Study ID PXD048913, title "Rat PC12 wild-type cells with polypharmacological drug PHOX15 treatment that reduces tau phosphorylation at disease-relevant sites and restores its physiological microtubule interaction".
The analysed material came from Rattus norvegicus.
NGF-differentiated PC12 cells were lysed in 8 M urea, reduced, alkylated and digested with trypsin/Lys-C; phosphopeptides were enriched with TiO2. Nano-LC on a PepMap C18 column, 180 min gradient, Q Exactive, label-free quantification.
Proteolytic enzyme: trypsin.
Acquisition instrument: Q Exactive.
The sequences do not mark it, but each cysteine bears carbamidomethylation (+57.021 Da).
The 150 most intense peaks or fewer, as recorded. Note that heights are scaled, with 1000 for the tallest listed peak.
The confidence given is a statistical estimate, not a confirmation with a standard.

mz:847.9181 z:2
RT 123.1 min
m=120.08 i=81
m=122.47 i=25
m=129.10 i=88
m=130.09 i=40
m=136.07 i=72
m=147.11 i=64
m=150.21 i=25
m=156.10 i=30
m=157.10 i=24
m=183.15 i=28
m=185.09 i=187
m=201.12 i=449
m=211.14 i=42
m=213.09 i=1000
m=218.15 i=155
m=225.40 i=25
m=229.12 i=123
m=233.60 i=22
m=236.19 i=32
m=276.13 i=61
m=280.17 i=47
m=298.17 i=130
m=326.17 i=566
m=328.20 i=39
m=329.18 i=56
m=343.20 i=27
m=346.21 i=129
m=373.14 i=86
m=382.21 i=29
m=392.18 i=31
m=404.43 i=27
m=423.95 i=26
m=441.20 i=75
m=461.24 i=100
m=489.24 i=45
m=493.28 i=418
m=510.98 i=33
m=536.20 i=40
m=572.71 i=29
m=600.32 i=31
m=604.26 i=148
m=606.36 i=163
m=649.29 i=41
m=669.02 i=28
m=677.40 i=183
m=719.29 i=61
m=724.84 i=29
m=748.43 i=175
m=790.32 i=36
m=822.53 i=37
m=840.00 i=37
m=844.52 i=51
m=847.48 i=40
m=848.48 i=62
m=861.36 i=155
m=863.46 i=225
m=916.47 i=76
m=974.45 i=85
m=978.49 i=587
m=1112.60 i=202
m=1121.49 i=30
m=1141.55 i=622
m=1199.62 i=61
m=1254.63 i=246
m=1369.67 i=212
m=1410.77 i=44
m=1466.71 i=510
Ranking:
1. DIPDLYDDAAIFQAK (confidence 99%)
Formula: C77H115N17O26
Theoretical neutral mass: 1693.8199 Da
Intensity explained: 81%
Order not shown by the fragments: D1-I2
Peaks accounted for: imm F 120.08 | y1-H2O 129.10 | y1-NH3 130.09 | imm Y 136.07 | y1 147.11 | int IP-CO 183.15 | int PD-CO 185.09 | a2 201.12 | int IP 211.14 | int PD 213.09 | y2 218.15 | b2 229.12 | int FQ 276.13 | a3 298.17 | b3 326.17 | y3-H2O 328.20 | y3-NH3 329.18 | y3 346.21 | int DDAA 373.14 | int DLY 392.18 | b4 441.20 | y4 493.28 | int PDLYD 604.26 | y5 606.36 | y6 677.40 | int PDLYDD 719.29 | y7 748.43 | y8 863.46 | y9 978.49 | y10 1141.55 | y11 1254.63 | y12 1369.67 | y13 1466.71